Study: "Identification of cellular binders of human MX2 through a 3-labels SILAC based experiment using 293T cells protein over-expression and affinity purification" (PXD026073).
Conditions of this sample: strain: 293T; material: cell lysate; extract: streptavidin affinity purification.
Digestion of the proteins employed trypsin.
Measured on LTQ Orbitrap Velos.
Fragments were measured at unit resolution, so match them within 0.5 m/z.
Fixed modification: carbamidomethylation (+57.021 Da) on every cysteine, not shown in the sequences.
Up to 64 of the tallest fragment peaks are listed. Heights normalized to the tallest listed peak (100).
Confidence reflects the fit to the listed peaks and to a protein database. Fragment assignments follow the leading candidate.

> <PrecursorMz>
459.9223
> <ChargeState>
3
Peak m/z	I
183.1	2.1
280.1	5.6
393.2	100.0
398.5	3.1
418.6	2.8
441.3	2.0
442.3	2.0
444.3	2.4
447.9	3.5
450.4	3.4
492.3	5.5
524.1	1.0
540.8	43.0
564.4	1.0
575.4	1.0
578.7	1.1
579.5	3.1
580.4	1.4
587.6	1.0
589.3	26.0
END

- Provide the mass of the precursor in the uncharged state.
  Mass (neutral) 1376.745 Da, computed as (m/z − 1.00728) × 3.

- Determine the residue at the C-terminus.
  It is lysine (K).

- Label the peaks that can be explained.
  393.2 y(10)^3 or b(7)-H2O^2; 540.8 y(9)^2; 589.3 y(10)^2; 280.1 b(3)-H2O; 492.3 y(8)^2; 183.1 b(2)-H2O

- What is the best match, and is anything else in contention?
  1. EAPPM(+15.99)EK(+4.03)PEVVK(+4.03): 98%

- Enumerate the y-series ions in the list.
  y8, y9 and y10.

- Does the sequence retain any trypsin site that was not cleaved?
  It has none.

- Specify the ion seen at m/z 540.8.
  m/z 540.8 corresponds to y(9)^2, i.e. the last 9 residues (PMEKPEVVK), charge 2+.